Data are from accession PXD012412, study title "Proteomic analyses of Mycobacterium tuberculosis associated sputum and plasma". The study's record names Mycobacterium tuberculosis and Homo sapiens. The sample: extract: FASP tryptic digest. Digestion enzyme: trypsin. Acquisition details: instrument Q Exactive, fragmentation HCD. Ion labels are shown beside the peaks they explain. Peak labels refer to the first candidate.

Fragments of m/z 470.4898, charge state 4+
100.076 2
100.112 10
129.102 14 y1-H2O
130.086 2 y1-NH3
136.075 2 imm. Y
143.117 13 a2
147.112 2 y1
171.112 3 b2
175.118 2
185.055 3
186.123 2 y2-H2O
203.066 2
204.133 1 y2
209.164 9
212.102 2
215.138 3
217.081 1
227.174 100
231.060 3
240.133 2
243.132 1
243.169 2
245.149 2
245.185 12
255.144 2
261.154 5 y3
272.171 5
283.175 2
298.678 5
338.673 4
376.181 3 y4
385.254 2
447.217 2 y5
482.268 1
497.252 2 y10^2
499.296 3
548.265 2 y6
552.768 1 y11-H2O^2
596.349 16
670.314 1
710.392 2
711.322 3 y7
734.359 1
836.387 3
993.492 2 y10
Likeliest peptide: AVLEKTDEPGKYTADGGK (prob. 99%)
Mods: none; Formula: C81H131N21O30; Error: -3.7 ppm; Protein: Lipocalin-1 (LCN1, P31025); Residues: 84-101; Taxon: Homo sapiens; Neutral mass: 1877.930 Da